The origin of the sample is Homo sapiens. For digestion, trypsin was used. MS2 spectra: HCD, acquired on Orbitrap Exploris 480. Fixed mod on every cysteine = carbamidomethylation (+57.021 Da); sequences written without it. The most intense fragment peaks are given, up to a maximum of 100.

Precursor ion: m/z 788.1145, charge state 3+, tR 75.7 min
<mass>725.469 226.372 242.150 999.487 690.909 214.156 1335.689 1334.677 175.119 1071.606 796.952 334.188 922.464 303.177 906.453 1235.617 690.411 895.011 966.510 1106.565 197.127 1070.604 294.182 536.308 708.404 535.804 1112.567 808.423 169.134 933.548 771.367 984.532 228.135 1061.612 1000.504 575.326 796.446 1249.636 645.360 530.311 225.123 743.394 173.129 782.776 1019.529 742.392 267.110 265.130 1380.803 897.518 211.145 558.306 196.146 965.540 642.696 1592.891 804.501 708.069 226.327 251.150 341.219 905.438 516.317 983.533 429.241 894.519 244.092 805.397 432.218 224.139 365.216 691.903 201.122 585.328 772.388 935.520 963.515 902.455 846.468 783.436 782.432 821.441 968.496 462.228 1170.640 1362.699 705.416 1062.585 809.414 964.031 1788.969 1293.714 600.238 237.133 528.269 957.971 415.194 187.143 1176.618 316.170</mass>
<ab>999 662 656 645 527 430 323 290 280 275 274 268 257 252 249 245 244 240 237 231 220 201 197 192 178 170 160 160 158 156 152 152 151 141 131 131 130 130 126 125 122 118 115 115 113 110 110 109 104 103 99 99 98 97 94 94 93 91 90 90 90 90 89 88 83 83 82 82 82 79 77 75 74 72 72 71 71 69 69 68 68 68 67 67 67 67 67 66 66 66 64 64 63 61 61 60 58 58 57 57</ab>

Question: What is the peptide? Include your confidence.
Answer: QIPVHPVPDPLVHEVLNLAFK [high]

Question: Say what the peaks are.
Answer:
| m/z | ion |
|---|---|
| 214.156 | a2 |
| 224.139 | b2-H2O |
| 225.123 | b2-NH3 |
| 242.150 | b2 |
| 294.182 | y2 |
| 334.188 | internal PVH |
| 341.219 | internal LNL |
| 365.216 | y3 |
| 530.311 | internal PVHPV |
| 535.804 | y9^2+ |
| 536.308 | y9^2+ 13C |
| 558.306 | b5-NH3 |
| 575.326 | b5 |
| 585.328 | y10^2+ |
| 690.411 | y12^2+ |
| 705.416 | y6 |
| 782.432 | parent-NH3^3+ |
| 796.446 | y14^2+ |
| 804.501 | y7 |
| 894.519 | y16^2+ |
| 933.548 | y8 |
| 966.510 | b9-NH3 |
| 983.533 | b9 |
| 1062.585 | b10-H2O |
| 1070.604 | y9 |
| 1176.618 | b11-NH3 |

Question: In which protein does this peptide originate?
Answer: Protein furry homolog-like (FRYL, O94915), residues 137 to 157.

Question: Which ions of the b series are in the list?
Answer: b2, b5 and b9.